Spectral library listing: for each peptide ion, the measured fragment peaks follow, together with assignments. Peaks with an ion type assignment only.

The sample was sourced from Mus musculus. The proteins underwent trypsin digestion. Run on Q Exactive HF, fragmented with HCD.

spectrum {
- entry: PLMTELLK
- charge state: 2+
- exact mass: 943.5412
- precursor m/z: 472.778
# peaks
847.497; 385 "y7"
734.415; 566 "y6"
716.407; 27 "y6-H2O"
685.360; 51 "b6"
667.353; 25 "b6-H2O"
657.368; 28 "a6"
603.372; 127 "y5"
572.273; 59 "b5"
502.322; 33 "y4"
475.223; 131 "internal-LMTE"
373.283; 66 "y3"
362.139; 75 "internal-MTE"
344.182; 63 "internal-TEL"
344.129; 30 "internal-MTE-H2O"
342.186; 30 "b3"
260.197; 123 "y2"
231.099; 13 "internal-TE"
227.175; 14 "internal-LL"
211.144; 331 "b2"
199.180; 26 "internal-LL-CO"
183.149; 999 "a2"
147.113; 231 "y1"
130.087; 134 "y1-NH3"
129.102; 159 "y1-H2O"
}
Match probability: 99%

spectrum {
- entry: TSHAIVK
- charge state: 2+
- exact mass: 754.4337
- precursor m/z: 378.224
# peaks
654.394; 115 "y6"
567.361; 354 "y5"
510.269; 343 "b5"
430.303; 198 "y4"
421.255; 108 "internal-HAIV"
397.183; 399 "b4"
369.220; 74 "prec-H2O²⁺"
359.263; 63 "y3"
327.700; 627 "y6²⁺"
326.146; 113 "b3"
322.189; 204 "internal-HAI"
318.695; 107 "y6-H2O²⁺"
308.134; 100 "b3-H2O"
296.135; 67 "internal-SHA"
284.184; 888 "y5²⁺"
246.182; 239 "y2"
225.097; 64 "internal-SH"
209.103; 268 "internal-HA"
189.086; 133 "b2"
161.092; 434 "a2"
147.113; 999 "y1"
130.087; 830 "y1-NH3"
129.103; 862 "y1-H2O"
110.071; 688 "H immonium"
}
Match probability: 99%

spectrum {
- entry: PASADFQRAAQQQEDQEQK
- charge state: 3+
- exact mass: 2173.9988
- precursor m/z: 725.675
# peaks
1039.482; 592 "y18²⁺"
1030.970; 101 "y18-NH3²⁺"
1003.963; 999 "y17²⁺"
995.458; 133 "y17-NH3²⁺"
960.450; 241 "y16²⁺"
924.927; 267 "y15²⁺"
904.397; 82 "y7"
887.373; 66 "y7-NH3"
867.409; 265 "y14²⁺"
822.379; 38 "b15²⁺"
776.346; 97 "y6"
719.673; 148 "prec-H2O³⁺"
647.300; 81 "y5"
572.284; 37 "b11²⁺"
532.276; 103 "y4"
515.249; 79 "y4-NH3"
442.195; 103 "b5"
309.157; 43 "b4-H2O"
275.172; 146 "y2"
258.144; 148 "y2-NH3"
257.161; 86 "y2-H2O"
256.129; 186 "b3"
169.097; 591 "b2"
147.112; 181 "y1"
141.102; 708 "a2"
130.087; 39 "y1-NH3"
129.102; 148 "y1-H2O"
102.055; 81 "E immonium"
101.071; 100 "Q immonium"
}
Match probability: 99%